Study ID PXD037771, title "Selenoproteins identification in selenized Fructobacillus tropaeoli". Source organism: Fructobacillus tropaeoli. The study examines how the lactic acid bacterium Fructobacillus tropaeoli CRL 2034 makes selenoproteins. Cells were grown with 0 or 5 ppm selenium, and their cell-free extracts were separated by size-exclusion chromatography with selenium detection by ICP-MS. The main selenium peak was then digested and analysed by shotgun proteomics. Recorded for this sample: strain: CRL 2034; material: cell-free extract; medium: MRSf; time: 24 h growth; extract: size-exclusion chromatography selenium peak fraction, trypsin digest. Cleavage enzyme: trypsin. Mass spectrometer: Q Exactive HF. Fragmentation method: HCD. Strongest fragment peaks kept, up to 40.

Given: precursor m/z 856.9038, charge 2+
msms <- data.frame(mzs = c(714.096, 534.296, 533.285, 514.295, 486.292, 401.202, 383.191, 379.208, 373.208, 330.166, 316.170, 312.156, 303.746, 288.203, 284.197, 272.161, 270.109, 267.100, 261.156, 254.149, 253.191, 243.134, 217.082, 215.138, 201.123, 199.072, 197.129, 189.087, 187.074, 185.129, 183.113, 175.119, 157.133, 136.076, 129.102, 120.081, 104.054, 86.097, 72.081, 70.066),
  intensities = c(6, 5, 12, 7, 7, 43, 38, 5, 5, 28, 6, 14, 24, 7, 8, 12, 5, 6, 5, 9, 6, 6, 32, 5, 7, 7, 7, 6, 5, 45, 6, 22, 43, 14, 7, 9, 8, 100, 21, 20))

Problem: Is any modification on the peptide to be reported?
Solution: None.

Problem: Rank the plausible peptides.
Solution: ALSEIMFGSEDNMIR (0.99)

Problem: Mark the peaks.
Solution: [(86.097, "imm. L/I"), (104.054, "imm. M"), (120.081, "imm. F"), (157.133, "a2"), (175.119, "y1"), (183.113, "internal-LS-H2O"), (185.129, "b2"), (189.087, "internal-SE-CO"), (199.072, "internal-SE-H2O"), (201.123, "internal-LS"), (215.138, "internal-EI-CO"), (217.082, "internal-SE"), (243.134, "internal-EI"), (254.149, "b3-H2O"), (272.161, "b3"), (288.203, "y2"), (312.156, "internal-LSE-H2O"), (330.166, "internal-LSE"), (373.208, "a4"), (383.191, "b4-H2O"), (401.202, "b4"), (533.285, "y4")]

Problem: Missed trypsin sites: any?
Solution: None present.